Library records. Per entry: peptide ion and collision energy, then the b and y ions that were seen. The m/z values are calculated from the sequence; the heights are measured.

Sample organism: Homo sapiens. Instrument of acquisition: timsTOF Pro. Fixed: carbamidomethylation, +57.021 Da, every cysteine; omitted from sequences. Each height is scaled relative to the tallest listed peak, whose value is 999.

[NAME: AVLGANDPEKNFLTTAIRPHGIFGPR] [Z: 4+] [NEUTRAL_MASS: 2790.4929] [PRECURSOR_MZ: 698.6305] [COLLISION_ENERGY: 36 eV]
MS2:
284.197	125 (b3)
329.193	115 (y3)
412.255	315 (b5)
476.262	55 (y4)
498.261	55 (b10^2)
518.794	285 (y9^2)
526.298	55 (b6)
555.283	225 (b11^2)
575.336	210 (y10^2)
610.854	230 (y11^2)
641.325	180 (b7)
646.367	220 (y6)
661.378	380 (y12^2)
711.902	999 (y13^2)
768.444	455 (y14^2)
783.426	310 (y7)
841.978	120 (y15^2)
880.479	340 (y8)
899.000	519 (y16^2)
963.047	310 (y17^2)
995.516	235 (b10)
1027.568	315 (y18^2)
1076.095	764 (y19^2)
1109.559	110 (b11)
1133.608	160 (y20^2)
1260.672	120 (b24^2)

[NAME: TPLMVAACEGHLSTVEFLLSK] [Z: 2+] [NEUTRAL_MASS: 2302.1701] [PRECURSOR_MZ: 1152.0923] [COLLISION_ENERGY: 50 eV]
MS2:
312.192	999 (b3)
347.229	200 (y3)
542.301	480 (b5)
607.381	919 (y5)
736.424	819 (y6)
973.448	579 (b9)

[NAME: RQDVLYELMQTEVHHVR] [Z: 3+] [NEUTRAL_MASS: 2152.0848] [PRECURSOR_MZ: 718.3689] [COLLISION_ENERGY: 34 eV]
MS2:
388.712	749 (y6^2)
400.194	680 (b3)
439.236	999 (y7^2)
509.272	736 (b8^2)
548.305	846 (y4)
574.792	638 (b9^2)
612.346	624 (b5)
647.374	846 (y5)
689.848	389 (y11^2)
775.410	721 (b6)
776.416	333 (y6)
877.456	513 (y14^2)
877.464	638 (y7)
904.452	153 (b7)
1005.522	139 (y8)
1017.536	291 (b8)

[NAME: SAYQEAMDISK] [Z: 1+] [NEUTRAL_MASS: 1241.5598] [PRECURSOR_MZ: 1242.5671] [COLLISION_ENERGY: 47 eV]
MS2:
347.229	678 (y3)
450.198	416 (b4)
462.256	559 (y4)
579.241	285 (b5)
593.296	452 (y5)
650.278	701 (b6)
664.333	285 (y6)
781.319	868 (b7)
793.376	654 (y7)
896.345	262 (b8)
921.435	297 (y8)
1009.430	999 (b9)

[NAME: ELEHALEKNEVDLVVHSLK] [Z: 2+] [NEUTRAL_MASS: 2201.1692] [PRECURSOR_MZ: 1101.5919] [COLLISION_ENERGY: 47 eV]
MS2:
347.229	616 (y3)
484.288	373 (y4)
509.235	101 (b4)
580.273	999 (b5)
583.356	525 (y5)
682.425	343 (y6)
693.357	262 (b6)
795.509	565 (y7)
822.399	252 (b7)
910.536	434 (y8)
1380.785	414 (y12)

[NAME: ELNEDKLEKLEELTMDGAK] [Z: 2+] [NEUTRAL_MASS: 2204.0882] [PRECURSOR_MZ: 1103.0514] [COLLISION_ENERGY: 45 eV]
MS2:
275.171	461 (y3)
390.198	538 (y4)
601.246	298 (b5)
622.286	999 (y6)
729.341	451 (b6)
735.371	202 (y7)
842.425	538 (b7)
864.413	346 (y8)
971.468	375 (b8)
993.456	202 (y9)
1106.540	96 (y10)
1212.647	96 (b10)
1234.635	202 (y11)